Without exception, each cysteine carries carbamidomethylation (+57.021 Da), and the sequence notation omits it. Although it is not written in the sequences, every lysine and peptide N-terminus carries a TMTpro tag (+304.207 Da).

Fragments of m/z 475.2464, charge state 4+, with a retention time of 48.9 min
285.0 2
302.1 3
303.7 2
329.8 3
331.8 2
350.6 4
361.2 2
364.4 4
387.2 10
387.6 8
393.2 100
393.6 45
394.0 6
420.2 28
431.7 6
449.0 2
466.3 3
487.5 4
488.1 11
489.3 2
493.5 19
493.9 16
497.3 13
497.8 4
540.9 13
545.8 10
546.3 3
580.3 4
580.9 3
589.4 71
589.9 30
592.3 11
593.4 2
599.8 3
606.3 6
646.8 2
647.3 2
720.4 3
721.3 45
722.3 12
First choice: DWDPSHRPPPAYR
Confidence: very strong, 99%
Formula: C80[13C]7H125N23[15N]2O23
Theoretical neutral mass: 1896.9556 Da
Error: +0.5 ppm
Backbone bonds with an ion: 6 of 12
Taxon: Streptomyces formicae
Observed mass: 1896.956 Da
Stretches of unproven order: H6-R7, P8-R13
Assigned peaks:
393.2  y10 3+
589.4  y10 2+
721.3  b3
420.2  b1
493.9  y12 3+
540.9  y9 2+
497.3  y8 2+
722.3  b3 isotope
606.3  b2
350.6  y6 2+
599.8  b7 2+
646.8  y11 2+

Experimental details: Source species: Streptomyces formicae. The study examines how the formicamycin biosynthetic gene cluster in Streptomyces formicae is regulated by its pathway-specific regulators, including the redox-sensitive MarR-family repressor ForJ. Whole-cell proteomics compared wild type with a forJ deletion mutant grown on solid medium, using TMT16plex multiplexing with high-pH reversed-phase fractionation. Sample details: material: whole-cell biomass; medium: SFM agar; time: 5 days growth. Digestion protease: trypsin. Setup: Orbitrap Eclipse, CID. Fragment m/z values are accurate only to about 0.5.